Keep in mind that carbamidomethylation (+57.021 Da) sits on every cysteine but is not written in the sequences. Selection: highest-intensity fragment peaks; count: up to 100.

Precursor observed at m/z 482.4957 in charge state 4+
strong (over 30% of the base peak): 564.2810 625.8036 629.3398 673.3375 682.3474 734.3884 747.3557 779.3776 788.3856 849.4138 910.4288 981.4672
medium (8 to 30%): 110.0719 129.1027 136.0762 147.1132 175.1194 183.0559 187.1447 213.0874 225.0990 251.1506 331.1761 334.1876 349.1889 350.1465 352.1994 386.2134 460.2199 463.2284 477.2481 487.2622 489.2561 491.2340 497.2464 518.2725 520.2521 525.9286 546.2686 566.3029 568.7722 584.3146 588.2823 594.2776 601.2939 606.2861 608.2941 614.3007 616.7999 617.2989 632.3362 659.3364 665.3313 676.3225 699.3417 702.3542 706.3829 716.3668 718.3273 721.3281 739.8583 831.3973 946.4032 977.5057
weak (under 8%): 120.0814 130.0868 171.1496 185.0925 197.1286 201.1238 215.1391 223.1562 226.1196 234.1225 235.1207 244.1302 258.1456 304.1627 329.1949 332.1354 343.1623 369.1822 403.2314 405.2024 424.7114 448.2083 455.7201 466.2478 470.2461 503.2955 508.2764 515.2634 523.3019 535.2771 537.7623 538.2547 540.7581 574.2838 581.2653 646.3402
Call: TLHPDLGTDKDKEQW[Oxidation]K
Assignment confidence: 90%
Alternative assignments: none close
Calculated mass: 1925.9483 Da | Explained intensity: 50% | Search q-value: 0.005 | From protein: L-lactate dehydrogenase A chain (LDHA, P00338) | Protein positions: 213-228 | Organism: Homo sapiens | Measured neutral mass: 1925.954 Da | Residues the ladder does not order: T1-L2, T8-D9, D11-K12
Peak annotations:
Imm-H 110.0719
y1-18 129.1027
y1-17 130.0868
y1 147.1132
internal PD-28 185.0925
a2 187.1447
b2-18 197.1286
internal PD 213.0874
b2 215.1391
internal LH-28 223.1562
internal HP 235.1207
internal DK 244.1302
internal LH 251.1506
internal KE 258.1456
y2-18 331.1761
b3-18 334.1876
y2 349.1889
internal HPD 350.1465
b3 352.1994
y3-17 460.2199
internal LHPD 463.2284
y3 477.2481
y7(2+) 489.2561
y13(3+) 525.9286
y8-18(2+) 537.7623
y8-17(2+) 538.2547
b5-18 546.2686
b5 564.2810
y4-18 588.2823
y4 606.2861
y10-18(2+) 616.7999
y10-17(2+) 617.2989
y10(2+) 625.8036
y11-18(2+) 673.3375
y11(2+) 682.3474
b7-18 716.3668
b7 734.3884
y12(2+) 739.8583
y13-18(2+) 779.3776
y13(2+) 788.3856
y6-18 831.3973
y6 849.4138
y7 977.5057

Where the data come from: The study covers Homo sapiens and Toxoplasma gondii RH. Experimental condition: strain: RH AP2XII-1 mAID / AP2XI-2 mAID; material: infected human foreskin fibroblast cells; genotype: AP2XII-1 and AP2XI-2 conditional double knockdown (auxin-inducible degron); treatment: indole-3-acetic acid (AP2 depletion); time: 48 h; medium: DMEM with 10% fetal bovine serum. Peptides were produced with trypsin as the protease. Data were collected on Q Exactive HF.